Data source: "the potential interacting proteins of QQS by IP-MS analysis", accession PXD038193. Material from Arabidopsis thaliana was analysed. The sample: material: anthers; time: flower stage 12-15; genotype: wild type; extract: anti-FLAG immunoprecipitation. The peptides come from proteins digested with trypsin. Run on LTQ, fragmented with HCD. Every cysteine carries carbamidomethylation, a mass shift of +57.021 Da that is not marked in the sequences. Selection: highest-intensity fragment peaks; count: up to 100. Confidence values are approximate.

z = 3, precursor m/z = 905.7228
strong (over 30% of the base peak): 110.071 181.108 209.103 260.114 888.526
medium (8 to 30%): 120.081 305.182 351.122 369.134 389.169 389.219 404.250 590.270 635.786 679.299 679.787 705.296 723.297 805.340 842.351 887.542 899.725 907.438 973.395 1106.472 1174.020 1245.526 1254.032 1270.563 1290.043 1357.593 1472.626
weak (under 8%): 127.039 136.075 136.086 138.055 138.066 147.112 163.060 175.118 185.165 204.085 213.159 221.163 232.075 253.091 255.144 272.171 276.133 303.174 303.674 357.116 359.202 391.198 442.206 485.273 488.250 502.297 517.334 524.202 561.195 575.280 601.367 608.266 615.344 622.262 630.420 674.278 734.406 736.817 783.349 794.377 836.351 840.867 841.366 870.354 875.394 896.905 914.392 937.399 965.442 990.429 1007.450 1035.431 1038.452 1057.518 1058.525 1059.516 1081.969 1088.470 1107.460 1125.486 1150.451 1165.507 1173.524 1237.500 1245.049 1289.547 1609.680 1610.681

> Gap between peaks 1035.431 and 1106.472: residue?
Observed difference: 71.041. Matching residue: alanine (A). Residue mass: 71.037.

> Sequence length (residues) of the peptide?
24 residues in total.

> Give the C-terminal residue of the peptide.
R (arginine).

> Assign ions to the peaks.
175.12 → y1
272.17 → y2
359.20 → y3
590.27 → y5
705.30 → y6
842.35 → y7
973.40 → y8
1173.52 → y10
1270.56 → y11
635.79 → y11^2
1357.59 → y12
679.30 → y12^2
1472.63 → y13
736.82 → y13^2
1609.68 → y14
805.34 → y14^2
840.87 → y15^2
914.39 → y16^2
1038.45 → y18^2
1081.97 → y19^2
1125.49 → y20^2
1174.02 → y21^2
1254.03 → y22^2
836.35 → y22^3
1289.55 → y23^2
209.10 → b2
369.13 → b3
1035.43 → b9
1106.47 → b10
622.26 → b11^2
679.79 → b12^2
723.30 → b13^2
937.40 → b17^2
255.14 → y2-NH3
1165.51 → y21-NH3^2
1245.53 → y22-NH3^2
351.12 → b3-H2O
870.35 → b8-H2O
1088.47 → b10-H2O
181.11 → a2
899.73 → prec-H2O^3
232.08 → internal AC
253.09 → internal HD
110.07 → H immonium
120.08 → F immonium
841.37 → y15^2 M+1
1290.04 → y23^2 M+1
1610.68 → y14 M+1

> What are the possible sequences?
1. HACPSSFTFAHDSPSLMHDCASPR	firm